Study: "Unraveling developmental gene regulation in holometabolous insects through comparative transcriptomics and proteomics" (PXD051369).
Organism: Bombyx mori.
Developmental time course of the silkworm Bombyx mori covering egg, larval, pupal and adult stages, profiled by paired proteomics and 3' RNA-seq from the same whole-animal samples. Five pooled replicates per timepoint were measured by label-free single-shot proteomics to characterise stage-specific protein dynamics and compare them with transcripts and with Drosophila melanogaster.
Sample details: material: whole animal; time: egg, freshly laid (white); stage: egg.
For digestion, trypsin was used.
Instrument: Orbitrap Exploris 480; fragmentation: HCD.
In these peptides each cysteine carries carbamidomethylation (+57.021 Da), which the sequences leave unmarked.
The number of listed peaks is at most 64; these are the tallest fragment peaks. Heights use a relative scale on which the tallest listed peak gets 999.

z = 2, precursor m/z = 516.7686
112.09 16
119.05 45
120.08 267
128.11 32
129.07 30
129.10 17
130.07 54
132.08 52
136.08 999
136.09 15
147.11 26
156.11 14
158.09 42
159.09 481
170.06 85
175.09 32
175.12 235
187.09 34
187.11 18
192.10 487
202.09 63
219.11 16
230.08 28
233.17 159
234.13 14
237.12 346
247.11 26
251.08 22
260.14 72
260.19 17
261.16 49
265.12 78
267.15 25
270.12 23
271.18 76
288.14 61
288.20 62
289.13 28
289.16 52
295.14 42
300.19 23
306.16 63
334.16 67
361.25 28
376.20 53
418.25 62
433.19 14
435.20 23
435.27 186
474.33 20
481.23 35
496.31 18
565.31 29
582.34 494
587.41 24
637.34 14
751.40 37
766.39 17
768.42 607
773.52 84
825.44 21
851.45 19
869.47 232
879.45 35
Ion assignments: 175.12 = y(1); 288.20 = y(2); 435.27 = y(3); 582.34 = y(4); 768.42 = y(5); 869.47 = y(6); 265.12 = b(2); 158.09 = y(1)-NH3; 271.18 = y(2)-NH3; 418.25 = y(3)-NH3; 565.31 = y(4)-NH3; 751.40 = y(5)-NH3; 376.20 = y(5)-NH3++; 851.45 = y(6)-H2O; 247.11 = b(2)-H2O; 433.19 = b(3)-H2O; 237.12 = a(2); 260.14 = TW-CO internal; 267.15 = FF-CO internal; 270.12 = TW-H2O internal; 288.14 = TW internal; 295.14 = FF internal; 306.16 = WF-CO internal; 334.16 = WF internal; 435.20 = TWF internal; 481.23 = WFF internal; 112.09 = Imm-R-NH3; 120.08 = Imm-F; 136.08 = Imm-Y; 159.09 = Imm-W
Top hit: YTWFFLR
Chance of being right: 99%
Modifications: none; Explained intensity: 74%; Cleavages seen: 6 of 6; Residues whose order the peaks leave open: none